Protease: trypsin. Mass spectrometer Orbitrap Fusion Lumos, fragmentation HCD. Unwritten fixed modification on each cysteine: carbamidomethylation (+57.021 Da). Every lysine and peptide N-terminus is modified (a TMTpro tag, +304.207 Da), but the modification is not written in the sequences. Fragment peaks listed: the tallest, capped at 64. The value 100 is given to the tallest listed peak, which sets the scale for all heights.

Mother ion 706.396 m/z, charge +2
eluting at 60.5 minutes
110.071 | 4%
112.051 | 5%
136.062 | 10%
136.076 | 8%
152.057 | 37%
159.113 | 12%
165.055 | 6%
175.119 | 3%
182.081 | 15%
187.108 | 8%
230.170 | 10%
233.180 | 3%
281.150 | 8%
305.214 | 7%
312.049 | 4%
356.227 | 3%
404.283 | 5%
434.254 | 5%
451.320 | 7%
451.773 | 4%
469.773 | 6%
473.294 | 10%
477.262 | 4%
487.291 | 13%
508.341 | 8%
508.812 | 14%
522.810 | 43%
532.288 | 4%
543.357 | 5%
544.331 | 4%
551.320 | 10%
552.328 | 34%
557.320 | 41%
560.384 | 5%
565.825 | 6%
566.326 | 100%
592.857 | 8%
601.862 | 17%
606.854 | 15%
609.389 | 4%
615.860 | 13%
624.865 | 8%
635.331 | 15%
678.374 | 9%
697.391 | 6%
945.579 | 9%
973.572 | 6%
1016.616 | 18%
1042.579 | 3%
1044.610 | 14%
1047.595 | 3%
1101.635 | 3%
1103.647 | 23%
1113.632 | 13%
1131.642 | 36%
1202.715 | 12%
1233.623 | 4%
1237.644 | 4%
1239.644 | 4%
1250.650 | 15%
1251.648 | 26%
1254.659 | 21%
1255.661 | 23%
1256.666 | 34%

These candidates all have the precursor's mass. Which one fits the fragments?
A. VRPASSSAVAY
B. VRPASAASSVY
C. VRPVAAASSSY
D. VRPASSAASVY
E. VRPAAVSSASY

It is D, VRPASSAASVY.

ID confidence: near certain, 99%
Marked peaks:
136.076  imm. Y
159.113  int. SV-CO
182.081  y1
187.108  int. SV
281.150  y2
305.214  whole tag
404.283  b1
451.773  b6^2
487.291  b7^2
522.810  b8^2
543.357  b2-NH3
557.320  b9-H2O^2
560.384  b2
566.326  b9^2
606.854  b10-H2O^2
615.860  b10^2
697.391  p-H2O^2
945.579  a7
973.572  b7
1016.616  a8
1044.610  b8
1103.647  a9
1113.632  b9-H2O
1131.642  b9